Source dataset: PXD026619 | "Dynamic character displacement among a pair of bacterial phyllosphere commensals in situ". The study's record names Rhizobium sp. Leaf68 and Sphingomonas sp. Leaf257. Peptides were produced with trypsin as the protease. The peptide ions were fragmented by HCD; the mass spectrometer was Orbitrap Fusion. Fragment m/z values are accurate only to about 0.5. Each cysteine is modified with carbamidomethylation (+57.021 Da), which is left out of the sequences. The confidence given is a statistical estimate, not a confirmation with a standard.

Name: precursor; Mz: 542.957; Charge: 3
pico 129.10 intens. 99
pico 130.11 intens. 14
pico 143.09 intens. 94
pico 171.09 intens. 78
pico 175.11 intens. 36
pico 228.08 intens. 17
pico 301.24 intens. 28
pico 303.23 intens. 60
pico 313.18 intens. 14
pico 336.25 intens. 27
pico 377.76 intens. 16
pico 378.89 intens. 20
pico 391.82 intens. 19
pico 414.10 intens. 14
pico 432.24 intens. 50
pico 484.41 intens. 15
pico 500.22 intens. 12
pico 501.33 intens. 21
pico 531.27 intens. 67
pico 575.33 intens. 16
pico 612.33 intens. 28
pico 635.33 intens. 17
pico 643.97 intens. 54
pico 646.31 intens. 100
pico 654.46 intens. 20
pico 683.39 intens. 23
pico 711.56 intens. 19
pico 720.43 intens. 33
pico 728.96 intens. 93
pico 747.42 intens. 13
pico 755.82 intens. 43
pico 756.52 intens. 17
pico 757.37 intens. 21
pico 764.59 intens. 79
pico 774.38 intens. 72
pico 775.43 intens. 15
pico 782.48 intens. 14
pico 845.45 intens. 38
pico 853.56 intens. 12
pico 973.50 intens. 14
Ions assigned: 175.11: y1, 303.23: y2, 432.24: y3, 531.27: y4, 646.31: y5, 774.38: y6, 845.45: y7, 973.50: y8, 643.97: y11^2, 728.96: y13^2, 764.59: y14^2, 171.09: b2, 228.08: b3, 782.48: b8, 391.82: b8^2, 853.56: b9, 757.37: y6-NH3, 143.09: a2, 775.43: y6 isotope
Interpretation: VAGLKGQQAQDVEQR
Certainty: 99%
Modifications: none
Monoisotopic mass: 1625.8485 Da
Explained intensity: 65%
Source protein: Polyphosphate kinase (ppk, A0ABU5LLJ1)
Precursor neutral mass: 1625.849 Da